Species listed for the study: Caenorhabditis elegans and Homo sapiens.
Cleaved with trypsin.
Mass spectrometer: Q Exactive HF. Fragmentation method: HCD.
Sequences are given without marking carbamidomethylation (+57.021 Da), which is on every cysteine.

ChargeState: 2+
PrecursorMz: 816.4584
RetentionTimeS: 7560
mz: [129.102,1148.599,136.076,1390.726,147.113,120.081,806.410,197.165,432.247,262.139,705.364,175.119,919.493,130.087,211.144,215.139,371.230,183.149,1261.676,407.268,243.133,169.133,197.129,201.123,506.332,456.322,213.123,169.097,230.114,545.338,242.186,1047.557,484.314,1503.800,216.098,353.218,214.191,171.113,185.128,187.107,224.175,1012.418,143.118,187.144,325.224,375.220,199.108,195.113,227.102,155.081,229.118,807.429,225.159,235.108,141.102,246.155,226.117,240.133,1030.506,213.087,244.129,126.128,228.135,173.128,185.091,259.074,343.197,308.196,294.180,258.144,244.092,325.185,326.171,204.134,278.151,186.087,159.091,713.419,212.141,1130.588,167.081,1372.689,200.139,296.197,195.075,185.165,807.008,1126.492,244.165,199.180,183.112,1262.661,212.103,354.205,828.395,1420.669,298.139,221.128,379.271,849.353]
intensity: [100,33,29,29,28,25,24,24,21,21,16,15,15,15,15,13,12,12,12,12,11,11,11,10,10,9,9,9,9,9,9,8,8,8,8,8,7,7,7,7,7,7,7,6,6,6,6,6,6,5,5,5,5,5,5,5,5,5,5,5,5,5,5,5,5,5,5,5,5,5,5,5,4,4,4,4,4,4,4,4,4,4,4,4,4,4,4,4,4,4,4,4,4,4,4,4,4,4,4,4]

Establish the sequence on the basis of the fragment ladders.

The precursor at m/z 816.4584 with charge 2+ has a neutral mass of 1630.902 Da.

Start at 19.018 (water plus a proton) and follow the y series from the C-terminus:
y1 147.113: +128.095 = K
y2 262.139: +115.026 = D
y3 375.220: +113.081 = L/I
y4 432.247: +57.027 = G
y5 545.338: +113.091 = L/I
y6 705.364: +160.026 = C(+57.02)
y7 806.410: +101.046 = T
y8 919.493: +113.083 = L/I
y9 1047.557: +128.064 = Q
y10 1148.599: +101.042 = T
y11 1261.676: +113.077 = L/I
y12 1390.726: +129.050 = E
y13 1503.800: +113.074 = L/I
Between the last y ion and the whole peptide (MH+): 128.11 = K

For the b series, read from the N-terminus and start from a proton (1.007):
b2 242.186: +241.179 = a gap that fits K + L/I (order open)
b3 371.230: +129.044 = E
b4 484.314: +113.084 = L/I
b6 713.419: +229.105 = a gap that fits Q + T (order open)

Match = KIEITQLTCLGLDK, mass (calc.) = 1630.896 Da. The mass differences alone cannot distinguish L from I.

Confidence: very high
Peak labels: 129.102 = y1-H2O, 130.087 = y1-NH3, 147.113 = y1, 214.191 = a2, 224.175 = b2-H2O, 225.159 = b2-NH3, 242.186 = b2, 244.129 = y2-H2O, 262.139 = y2, 325.185 = int ITQ-H2O, 343.197 = int ITQ, 353.218 = b3-H2O, 354.205 = b3-NH3, 371.230 = b3, 375.220 = y3, 432.247 = y4, 456.322 = a4, 484.314 = b4, 545.338 = y5, 705.364 = y6, 713.419 = b6, 806.410 = y7, 919.493 = y8, 1047.557 = y9, 1130.588 = y10-H2O, 1148.599 = y10, 1261.676 = y11, 1390.726 = y12, 1503.800 = y13